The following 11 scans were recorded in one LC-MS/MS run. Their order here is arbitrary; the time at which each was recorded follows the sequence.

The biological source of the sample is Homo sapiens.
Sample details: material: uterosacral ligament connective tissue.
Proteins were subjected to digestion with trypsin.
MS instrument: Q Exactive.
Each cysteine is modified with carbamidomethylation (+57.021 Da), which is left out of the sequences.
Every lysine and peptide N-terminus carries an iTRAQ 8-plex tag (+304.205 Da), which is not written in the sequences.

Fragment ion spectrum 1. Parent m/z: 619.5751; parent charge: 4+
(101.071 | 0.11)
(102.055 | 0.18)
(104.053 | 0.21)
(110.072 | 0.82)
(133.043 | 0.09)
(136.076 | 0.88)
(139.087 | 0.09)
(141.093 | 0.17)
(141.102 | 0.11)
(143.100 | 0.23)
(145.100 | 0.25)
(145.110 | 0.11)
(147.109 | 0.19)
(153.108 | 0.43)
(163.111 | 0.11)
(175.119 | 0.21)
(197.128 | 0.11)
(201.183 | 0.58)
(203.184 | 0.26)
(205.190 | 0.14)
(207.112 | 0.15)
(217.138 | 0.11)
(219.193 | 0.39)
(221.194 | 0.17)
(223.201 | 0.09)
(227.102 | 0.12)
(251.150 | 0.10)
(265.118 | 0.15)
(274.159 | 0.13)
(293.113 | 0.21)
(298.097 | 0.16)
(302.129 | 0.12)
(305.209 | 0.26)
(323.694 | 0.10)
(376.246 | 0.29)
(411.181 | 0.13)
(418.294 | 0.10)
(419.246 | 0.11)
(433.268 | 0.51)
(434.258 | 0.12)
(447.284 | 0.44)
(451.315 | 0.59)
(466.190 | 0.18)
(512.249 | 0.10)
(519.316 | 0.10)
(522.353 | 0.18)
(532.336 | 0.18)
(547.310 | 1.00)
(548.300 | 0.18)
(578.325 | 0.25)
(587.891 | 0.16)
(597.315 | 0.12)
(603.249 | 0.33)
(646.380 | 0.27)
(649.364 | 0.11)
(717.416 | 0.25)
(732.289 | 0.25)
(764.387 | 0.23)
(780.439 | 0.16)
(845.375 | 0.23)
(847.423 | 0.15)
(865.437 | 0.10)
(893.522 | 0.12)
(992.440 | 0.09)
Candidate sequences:
  QNVAYEYLCHLEEAK | 0.99
Fragment annotation: Q immonium at 101.071, E immonium at 102.055, H immonium at 110.072, C(cam) immonium at 133.043, Y immonium at 136.076, tag ion at 305.209, internal-LCH at 411.181, b(1) at 433.268, y(1) at 451.315, a(2) at 519.316, y(2) at 522.353, b(2) at 547.310, b(3) at 646.380, b(4) at 717.416, y(4) at 780.439, y(5) at 893.522
RT: 62.5 min

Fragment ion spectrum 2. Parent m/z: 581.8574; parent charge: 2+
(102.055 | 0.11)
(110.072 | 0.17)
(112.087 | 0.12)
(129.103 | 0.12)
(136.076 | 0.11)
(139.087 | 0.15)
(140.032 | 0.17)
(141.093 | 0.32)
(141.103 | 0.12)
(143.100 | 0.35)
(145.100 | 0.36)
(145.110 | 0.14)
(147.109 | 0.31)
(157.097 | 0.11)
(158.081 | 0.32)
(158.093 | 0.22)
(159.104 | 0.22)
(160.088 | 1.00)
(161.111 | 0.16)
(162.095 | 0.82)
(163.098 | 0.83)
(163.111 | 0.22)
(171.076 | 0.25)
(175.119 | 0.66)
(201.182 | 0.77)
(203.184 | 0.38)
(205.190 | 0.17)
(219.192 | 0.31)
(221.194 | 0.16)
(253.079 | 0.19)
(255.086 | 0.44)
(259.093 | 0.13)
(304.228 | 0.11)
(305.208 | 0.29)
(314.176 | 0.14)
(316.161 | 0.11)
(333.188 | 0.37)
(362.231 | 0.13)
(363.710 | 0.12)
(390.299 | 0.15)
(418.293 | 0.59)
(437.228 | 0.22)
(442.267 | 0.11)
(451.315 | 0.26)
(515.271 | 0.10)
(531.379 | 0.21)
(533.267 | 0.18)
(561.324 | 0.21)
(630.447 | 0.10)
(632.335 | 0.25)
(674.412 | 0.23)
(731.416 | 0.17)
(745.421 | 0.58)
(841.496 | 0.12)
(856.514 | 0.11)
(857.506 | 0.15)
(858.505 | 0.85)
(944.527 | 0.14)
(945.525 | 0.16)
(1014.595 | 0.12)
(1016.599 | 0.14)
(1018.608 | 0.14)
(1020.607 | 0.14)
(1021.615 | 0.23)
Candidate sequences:
  ILVAEGTR | 0.98
Fragment annotation: E immonium at 102.055, R-NH3 immonium at 112.087, y(1)-NH3 at 158.093, y(1) at 175.119, y(3)-NH3 at 316.161, y(3) at 333.188, a(1) at 390.299, b(1) at 418.293, b(2) at 531.379, y(5) at 533.267, b(3) at 630.447, y(6) at 632.335, y(7) at 745.421
RT: 37.5 min

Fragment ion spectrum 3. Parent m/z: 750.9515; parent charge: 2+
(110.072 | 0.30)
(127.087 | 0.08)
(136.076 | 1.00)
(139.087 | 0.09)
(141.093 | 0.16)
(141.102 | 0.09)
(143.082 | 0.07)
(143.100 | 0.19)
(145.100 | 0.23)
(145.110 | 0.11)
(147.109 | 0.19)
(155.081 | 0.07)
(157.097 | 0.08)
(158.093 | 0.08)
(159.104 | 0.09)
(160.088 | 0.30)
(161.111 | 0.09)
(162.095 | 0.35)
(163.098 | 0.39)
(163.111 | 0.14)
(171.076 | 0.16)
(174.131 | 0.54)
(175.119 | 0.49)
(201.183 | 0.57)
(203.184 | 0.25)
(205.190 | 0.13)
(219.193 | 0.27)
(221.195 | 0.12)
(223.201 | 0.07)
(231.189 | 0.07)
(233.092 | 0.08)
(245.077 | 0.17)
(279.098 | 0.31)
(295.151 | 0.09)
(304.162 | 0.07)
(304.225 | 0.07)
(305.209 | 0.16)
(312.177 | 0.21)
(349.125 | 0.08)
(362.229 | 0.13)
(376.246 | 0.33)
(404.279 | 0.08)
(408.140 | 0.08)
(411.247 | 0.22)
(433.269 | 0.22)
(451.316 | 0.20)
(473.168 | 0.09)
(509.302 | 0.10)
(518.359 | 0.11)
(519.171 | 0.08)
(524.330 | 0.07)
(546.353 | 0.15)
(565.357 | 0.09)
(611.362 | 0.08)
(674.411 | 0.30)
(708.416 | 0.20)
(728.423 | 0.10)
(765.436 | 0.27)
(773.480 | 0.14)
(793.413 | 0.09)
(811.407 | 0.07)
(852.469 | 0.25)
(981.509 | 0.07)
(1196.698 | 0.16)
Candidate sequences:
  AGLQVYNK | 0.99
Fragment annotation: Y immonium at 136.076, tag ion at 305.209, b(1) at 376.246, b(2) at 433.269, y(1) at 451.316, a(3) at 518.359, b(3) at 546.353, y(2) at 565.357, b(4) at 674.411, y(3) at 728.423, b(5) at 773.480
RT: 33.9 min

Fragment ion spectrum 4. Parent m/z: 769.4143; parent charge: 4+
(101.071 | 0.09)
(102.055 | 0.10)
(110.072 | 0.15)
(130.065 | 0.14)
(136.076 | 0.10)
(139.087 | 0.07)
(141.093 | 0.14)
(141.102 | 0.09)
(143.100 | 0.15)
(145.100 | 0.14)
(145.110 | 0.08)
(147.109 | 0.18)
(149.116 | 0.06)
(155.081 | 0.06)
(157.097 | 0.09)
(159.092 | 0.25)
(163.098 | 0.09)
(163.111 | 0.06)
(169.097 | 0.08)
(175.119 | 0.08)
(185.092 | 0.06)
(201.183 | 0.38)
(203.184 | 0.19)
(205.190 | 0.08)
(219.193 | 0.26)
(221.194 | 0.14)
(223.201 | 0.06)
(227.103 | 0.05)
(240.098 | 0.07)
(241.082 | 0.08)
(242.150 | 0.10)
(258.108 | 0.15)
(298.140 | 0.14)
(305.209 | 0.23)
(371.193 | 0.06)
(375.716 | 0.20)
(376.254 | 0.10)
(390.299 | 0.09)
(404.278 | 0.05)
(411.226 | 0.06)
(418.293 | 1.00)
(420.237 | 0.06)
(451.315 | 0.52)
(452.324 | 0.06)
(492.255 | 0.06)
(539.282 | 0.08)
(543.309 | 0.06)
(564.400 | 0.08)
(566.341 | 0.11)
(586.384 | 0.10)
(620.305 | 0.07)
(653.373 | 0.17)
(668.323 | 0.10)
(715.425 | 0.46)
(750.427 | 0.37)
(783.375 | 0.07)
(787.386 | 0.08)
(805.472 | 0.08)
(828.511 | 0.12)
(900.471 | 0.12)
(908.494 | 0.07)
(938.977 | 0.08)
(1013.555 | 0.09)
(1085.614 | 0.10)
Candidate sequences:
  LPAELQELPGLSHQYWSAPSDK | 0.99
Fragment annotation: Q immonium at 101.071, E immonium at 102.055, H immonium at 110.072, Y immonium at 136.076, internal-PA-CO at 141.102, internal-PG at 155.081, internal-PS-CO at 157.097, W immonium at 159.092, internal-PA at 169.097, internal-PS at 185.092, internal-QE-H2O at 240.098, internal-LQ at 242.150, internal-QE at 258.108, internal-PAE at 298.140, tag ion at 305.209, internal-ELQ at 371.193, y(4)^2 at 375.716, a(1) at 390.299, b(1) at 418.293, y(1) at 451.315, internal-PGLSH at 492.255, y(7)-NH3^2 at 539.282, y(2) at 566.341, b(3) at 586.384, y(3) at 653.373, internal-PAELQE at 668.323, b(4) at 715.425, y(4) at 750.427, b(5) at 828.511, y(6) at 908.494, y(14)^2 at 938.977, b(7) at 1085.614
RT: 69.6 min

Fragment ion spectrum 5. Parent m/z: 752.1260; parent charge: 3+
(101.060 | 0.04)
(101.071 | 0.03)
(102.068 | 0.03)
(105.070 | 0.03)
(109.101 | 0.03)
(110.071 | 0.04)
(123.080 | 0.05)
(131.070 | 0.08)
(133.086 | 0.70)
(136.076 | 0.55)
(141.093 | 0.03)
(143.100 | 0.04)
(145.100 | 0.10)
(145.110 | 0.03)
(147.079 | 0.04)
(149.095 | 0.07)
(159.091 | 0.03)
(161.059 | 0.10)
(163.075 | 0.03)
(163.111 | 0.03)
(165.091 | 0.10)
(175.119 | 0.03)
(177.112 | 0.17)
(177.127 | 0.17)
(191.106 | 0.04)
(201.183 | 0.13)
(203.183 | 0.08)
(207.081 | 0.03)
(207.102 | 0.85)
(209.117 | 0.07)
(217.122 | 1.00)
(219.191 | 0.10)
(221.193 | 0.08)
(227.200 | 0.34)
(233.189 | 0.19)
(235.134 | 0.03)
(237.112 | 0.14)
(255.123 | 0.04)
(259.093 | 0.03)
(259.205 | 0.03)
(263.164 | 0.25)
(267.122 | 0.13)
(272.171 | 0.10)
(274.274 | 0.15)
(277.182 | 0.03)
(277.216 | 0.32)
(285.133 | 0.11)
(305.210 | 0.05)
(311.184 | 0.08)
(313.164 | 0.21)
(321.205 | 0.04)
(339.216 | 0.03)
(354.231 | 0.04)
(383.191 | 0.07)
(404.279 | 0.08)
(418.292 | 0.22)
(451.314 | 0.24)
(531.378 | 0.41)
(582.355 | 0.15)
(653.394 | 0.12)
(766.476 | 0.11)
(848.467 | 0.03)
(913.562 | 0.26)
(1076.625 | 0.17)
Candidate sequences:
  LIPGVEYLVSIIAMK | 0.99
Fragment annotation: Y immonium at 136.076, tag ion at 305.210, internal-PGVE at 383.191, b(1) at 418.292, y(1) at 451.314, b(2) at 531.378, y(2) at 582.355, y(3) at 653.394, y(4) at 766.476, b(6) at 913.562, b(7) at 1076.625
RT: 110.9 min

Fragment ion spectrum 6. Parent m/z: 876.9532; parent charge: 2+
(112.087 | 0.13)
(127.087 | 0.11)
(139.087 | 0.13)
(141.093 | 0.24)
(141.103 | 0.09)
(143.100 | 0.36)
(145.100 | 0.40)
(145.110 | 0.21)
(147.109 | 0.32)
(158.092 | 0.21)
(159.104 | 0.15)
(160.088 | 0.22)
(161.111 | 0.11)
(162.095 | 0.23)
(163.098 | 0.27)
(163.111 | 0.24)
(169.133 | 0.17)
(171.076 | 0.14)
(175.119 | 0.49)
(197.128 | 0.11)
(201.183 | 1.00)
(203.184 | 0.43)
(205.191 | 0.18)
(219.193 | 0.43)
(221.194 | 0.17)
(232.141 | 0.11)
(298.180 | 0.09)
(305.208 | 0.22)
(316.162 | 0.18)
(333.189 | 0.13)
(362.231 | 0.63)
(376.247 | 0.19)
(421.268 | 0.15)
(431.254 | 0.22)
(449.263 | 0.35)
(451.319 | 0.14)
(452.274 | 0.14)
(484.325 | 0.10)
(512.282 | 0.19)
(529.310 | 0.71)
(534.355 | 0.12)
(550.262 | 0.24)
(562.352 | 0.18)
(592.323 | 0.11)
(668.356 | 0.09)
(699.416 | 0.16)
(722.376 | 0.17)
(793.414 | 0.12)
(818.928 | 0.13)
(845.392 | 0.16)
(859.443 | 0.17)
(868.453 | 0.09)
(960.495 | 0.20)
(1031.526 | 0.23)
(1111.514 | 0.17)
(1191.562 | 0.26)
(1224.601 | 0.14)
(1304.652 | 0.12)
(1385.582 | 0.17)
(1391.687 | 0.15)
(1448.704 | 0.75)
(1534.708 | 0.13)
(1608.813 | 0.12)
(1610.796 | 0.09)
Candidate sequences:
  GSLCATCGLPVTGR | 0.99
Fragment annotation: R-NH3 immonium at 112.087, y(1)-NH3 at 158.092, y(1) at 175.119, y(2) at 232.141, y(3)-NH3 at 316.162, y(3) at 333.189, b(1) at 362.231, a(2) at 421.268, b(2)-H2O at 431.254, b(2) at 449.263, y(5)-NH3 at 512.282, y(5) at 529.310, a(3) at 534.355, b(3) at 562.352, y(7) at 699.416, b(4) at 722.376, b(5) at 793.414, y(8) at 859.443, p-NH3^2 at 868.453, y(9) at 960.495, y(10) at 1031.526, b(8) at 1111.514, y(11) at 1191.562, b(9) at 1224.601, y(12) at 1304.652, y(13) at 1391.687
RT: 39.4 min

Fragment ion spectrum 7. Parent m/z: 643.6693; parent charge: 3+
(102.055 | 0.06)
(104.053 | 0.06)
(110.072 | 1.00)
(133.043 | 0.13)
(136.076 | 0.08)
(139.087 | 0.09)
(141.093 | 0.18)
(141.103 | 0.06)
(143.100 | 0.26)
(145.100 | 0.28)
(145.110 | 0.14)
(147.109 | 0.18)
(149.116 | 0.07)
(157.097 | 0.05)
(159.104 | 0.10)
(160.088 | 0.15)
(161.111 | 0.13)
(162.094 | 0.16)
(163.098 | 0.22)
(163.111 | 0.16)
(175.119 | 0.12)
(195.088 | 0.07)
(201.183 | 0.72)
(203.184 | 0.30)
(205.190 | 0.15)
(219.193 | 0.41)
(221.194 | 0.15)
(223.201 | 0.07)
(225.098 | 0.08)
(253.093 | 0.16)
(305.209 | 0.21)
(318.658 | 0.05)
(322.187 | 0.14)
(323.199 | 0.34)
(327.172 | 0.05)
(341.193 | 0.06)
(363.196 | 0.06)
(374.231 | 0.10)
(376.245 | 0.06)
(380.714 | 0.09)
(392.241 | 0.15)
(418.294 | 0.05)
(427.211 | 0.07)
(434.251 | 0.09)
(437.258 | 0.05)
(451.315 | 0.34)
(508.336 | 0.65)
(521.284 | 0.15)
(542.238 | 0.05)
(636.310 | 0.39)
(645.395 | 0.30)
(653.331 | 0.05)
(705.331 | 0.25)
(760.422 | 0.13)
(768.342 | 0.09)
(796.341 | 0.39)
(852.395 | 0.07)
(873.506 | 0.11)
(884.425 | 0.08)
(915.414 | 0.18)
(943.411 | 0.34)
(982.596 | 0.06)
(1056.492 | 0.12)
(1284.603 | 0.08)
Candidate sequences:
  SEDCFILDHGK | 0.99
Fragment annotation: E immonium at 102.055, H immonium at 110.072, C(cam) immonium at 133.043, internal-HG at 195.088, internal-DH-CO at 225.098, internal-DH at 253.093, tag ion at 305.209, y(3)^2 at 323.199, y(4)^2 at 380.714, b(1) at 392.241, y(5)^2 at 437.258, y(1) at 451.315, y(2) at 508.336, b(2) at 521.284, b(3) at 636.310, y(3) at 645.395, y(4) at 760.422, a(4) at 768.342, b(4) at 796.341, y(5) at 873.506, a(5) at 915.414, b(5) at 943.411, b(6) at 1056.492, b(8) at 1284.603
RT: 38.2 min

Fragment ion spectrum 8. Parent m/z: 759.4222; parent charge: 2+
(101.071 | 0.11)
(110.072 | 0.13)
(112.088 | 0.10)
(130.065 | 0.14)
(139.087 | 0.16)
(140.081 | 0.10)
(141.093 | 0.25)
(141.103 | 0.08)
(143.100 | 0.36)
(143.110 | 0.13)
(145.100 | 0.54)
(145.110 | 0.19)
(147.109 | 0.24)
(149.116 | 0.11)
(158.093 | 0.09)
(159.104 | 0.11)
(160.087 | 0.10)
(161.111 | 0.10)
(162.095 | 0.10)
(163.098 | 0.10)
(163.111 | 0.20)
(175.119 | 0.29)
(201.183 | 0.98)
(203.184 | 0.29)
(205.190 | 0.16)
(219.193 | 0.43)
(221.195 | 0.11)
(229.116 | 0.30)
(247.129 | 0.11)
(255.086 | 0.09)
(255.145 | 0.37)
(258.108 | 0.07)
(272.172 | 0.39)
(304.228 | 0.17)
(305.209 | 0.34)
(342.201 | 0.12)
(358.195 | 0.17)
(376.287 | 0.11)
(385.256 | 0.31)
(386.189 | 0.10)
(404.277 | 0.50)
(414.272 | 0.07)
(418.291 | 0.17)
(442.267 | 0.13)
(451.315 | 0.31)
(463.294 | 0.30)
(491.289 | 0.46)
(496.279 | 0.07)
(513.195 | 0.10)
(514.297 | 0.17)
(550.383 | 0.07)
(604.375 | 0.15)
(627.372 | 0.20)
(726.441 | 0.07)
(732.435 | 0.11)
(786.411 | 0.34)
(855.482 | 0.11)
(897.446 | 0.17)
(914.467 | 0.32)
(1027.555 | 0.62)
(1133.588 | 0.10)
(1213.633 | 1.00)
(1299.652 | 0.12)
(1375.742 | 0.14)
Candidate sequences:
  WLQGSQELPR | 0.99
Fragment annotation: Q immonium at 101.071, R-NH3 immonium at 112.088, y(1)-NH3 at 158.093, y(1) at 175.119, y(2)-NH3 at 255.145, y(2) at 272.172, y(3) at 385.256, a(1) at 463.294, b(1) at 491.289, y(4) at 514.297, b(2) at 604.375, b(3) at 732.435, y(7) at 786.411, y(8)-NH3 at 897.446, y(8) at 914.467, y(9) at 1027.555, b(7) at 1133.588
RT: 45.1 min

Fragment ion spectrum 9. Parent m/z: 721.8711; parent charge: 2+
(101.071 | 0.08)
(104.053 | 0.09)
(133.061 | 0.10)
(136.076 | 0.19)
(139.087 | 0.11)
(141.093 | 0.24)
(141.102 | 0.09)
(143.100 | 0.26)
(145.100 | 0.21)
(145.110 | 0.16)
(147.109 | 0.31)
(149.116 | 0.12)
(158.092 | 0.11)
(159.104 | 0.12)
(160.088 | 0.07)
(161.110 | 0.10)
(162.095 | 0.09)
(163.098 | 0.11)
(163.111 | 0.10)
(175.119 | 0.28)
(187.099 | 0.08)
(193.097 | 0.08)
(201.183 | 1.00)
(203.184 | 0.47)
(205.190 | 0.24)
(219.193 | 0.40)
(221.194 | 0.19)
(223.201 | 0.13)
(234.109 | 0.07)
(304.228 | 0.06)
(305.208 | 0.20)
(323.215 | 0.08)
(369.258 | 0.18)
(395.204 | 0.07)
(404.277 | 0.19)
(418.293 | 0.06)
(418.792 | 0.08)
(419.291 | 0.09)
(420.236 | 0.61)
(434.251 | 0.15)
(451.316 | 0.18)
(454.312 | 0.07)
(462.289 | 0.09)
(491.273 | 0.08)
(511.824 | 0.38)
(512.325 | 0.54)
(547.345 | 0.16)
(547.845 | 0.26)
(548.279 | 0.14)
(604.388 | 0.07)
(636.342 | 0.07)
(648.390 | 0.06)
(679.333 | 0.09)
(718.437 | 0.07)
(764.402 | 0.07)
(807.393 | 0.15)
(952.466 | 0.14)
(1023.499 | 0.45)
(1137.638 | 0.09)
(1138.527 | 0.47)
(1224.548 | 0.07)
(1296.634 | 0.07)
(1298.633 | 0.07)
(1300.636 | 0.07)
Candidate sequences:
  DAGMQLQGYR | 0.99
Fragment annotation: Q immonium at 101.071, M immonium at 104.053, Y immonium at 136.076, y(1)-NH3 at 158.092, y(1) at 175.119, tag ion at 305.208, y(3) at 395.204, b(1) at 420.236, b(2) at 491.273, y(5) at 636.342, b(4) at 679.333, y(6) at 764.402, b(5) at 807.393, y(8) at 952.466, y(9) at 1023.499
RT: 30.7 min

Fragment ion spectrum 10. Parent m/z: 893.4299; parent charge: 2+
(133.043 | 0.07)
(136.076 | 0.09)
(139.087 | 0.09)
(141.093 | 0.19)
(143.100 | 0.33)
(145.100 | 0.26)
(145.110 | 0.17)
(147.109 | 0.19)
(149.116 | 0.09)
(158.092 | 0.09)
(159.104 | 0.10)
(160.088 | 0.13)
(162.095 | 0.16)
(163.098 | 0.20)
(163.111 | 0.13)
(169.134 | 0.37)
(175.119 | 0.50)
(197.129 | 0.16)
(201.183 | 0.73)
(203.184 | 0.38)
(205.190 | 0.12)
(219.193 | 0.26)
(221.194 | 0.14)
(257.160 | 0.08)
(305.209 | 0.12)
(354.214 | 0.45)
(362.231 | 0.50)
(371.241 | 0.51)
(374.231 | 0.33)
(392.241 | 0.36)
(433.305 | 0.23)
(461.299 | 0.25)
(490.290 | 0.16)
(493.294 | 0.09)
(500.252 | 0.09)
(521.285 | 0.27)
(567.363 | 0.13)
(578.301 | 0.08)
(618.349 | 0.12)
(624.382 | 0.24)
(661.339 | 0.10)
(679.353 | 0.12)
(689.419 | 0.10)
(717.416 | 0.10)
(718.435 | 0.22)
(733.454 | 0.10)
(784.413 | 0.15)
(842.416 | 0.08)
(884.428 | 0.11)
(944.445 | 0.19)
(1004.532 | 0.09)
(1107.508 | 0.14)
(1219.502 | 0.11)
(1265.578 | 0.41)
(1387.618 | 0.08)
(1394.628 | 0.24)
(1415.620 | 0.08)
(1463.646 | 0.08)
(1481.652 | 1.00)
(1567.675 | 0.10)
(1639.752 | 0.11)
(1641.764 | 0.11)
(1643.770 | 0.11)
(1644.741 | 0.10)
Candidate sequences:
  SEGTYCCGPVPVR | 0.99
Fragment annotation: C(cam) immonium at 133.043, Y immonium at 136.076, y(1)-NH3 at 158.092, y(1) at 175.119, y(2)-NH3 at 257.160, y(3)-NH3 at 354.214, y(3) at 371.241, b(1) at 392.241, a(2) at 493.294, b(2) at 521.285, y(5) at 567.363, b(3) at 578.301, y(6) at 624.382, b(4)-H2O at 661.339, b(4) at 679.353, y(7) at 784.413, b(5) at 842.416, p-H2O^2 at 884.428, y(8) at 944.445, y(9) at 1107.508, b(8) at 1219.502, y(11) at 1265.578, y(12) at 1394.628, b(10) at 1415.620
RT: 32.1 min

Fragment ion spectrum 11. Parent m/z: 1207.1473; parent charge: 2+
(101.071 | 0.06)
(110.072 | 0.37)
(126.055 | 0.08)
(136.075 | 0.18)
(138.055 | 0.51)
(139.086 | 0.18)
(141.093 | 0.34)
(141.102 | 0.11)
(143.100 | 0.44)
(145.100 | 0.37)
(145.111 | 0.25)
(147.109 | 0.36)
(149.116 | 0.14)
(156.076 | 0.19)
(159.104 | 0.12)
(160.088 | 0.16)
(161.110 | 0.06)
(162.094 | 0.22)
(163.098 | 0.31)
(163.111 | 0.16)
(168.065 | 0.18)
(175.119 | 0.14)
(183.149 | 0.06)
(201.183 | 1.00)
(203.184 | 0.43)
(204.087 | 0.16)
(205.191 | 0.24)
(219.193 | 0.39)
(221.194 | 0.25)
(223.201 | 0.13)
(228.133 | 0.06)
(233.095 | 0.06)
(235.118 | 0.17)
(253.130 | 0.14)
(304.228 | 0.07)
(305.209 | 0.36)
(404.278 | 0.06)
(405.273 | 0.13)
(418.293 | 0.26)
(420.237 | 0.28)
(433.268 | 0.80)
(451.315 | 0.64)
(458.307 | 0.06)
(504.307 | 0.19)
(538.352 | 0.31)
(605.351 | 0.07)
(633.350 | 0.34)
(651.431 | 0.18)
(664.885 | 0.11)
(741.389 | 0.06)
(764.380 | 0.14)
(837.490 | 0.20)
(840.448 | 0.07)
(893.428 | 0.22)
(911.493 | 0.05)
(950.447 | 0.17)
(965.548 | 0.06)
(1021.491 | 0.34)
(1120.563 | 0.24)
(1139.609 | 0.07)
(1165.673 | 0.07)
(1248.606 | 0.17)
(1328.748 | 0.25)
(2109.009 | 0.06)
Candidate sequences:
  QAEMEGAVQSIQGELSK | 0.99
Fragment annotation: Q immonium at 101.071, internal-GAV at 228.133, tag ion at 305.209, a(1) at 405.273, b(1) at 433.268, y(1) at 451.315, b(2) at 504.307, y(2) at 538.352, a(3) at 605.351, b(3) at 633.350, y(3) at 651.431, b(4) at 764.380, y(5) at 837.490, b(5) at 893.428, b(6) at 950.447, y(6) at 965.548, b(7) at 1021.491, b(8) at 1120.563, y(8) at 1165.673, b(9) at 1248.606
RT: 62.4 min